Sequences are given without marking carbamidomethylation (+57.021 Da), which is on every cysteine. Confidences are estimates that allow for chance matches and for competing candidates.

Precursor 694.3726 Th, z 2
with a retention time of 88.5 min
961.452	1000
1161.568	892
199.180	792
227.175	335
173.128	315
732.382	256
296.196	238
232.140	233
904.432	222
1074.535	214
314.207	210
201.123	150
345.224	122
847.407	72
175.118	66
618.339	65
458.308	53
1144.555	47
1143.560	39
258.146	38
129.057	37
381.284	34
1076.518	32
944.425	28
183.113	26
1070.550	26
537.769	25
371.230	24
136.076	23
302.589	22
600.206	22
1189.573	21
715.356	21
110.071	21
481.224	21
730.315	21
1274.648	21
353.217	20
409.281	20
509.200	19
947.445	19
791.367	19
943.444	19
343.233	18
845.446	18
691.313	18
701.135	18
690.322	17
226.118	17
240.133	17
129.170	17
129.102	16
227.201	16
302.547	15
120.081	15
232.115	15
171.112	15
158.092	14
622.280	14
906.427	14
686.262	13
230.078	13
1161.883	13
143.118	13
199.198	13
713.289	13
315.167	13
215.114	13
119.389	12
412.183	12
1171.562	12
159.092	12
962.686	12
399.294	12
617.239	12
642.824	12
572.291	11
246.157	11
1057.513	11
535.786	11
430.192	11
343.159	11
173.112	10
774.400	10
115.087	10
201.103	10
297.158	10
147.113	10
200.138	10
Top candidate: LISLGGDNCIIGR - confident
Modified residues: only the fixed ones | Monoisotopic mass: 1386.7289 Da | Precursor mass error: +1.2 ppm | Backbone bonds with an ion: 12 of 12 | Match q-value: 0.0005 | Protein match: superoxide dismutase (GEV33_011676, A0A8J6L7V8) | Residues: 117-129 | Species: Tenebrio molitor
Peak annotations: 175.118 = y1 | 232.140 = y2 | 345.224 = y3 | 458.308 = y4 | 618.339 = y5 | 732.382 = y6 | 847.407 = y7 | 904.432 = y8 | 961.452 = y9 | 481.224 = y9^2+ | 1074.535 = y10 | 537.769 = y10^2+ | 1161.568 = y11 | 1274.648 = y12 | 227.175 = b2 | 314.207 = b3 | 158.092 = y1-17 | 215.114 = y2-17 | 715.356 = y6-17 | 943.444 = y9-18 | 944.425 = y9-17 | 1057.513 = y10-17 | 1143.560 = y11-18 | 296.196 = b3-18 | 409.281 = b4-18 | 199.180 = a2 | 143.118 = int LG-28 | 171.112 = int LG | 173.128 = int IS-28 | 183.113 = int IS-18 | 201.123 = int IS | 230.078 = int DN | 240.133 = int SLG-18 | 258.146 = int SLG | 315.167 = int SLGG | 343.159 = int LGGD | 371.230 = int ISLG | 1144.555 = y11-18 M+1

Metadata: The sample analysed here came from Tenebrio molitor. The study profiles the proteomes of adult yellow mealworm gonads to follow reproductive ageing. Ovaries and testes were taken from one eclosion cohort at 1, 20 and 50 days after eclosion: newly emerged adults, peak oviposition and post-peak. Experimental condition: material: ovary; time: 1 days post-eclosion. Protein cleavage by trypsin. The fragmentation method was HCD, and the measurements were made on Q Exactive HF.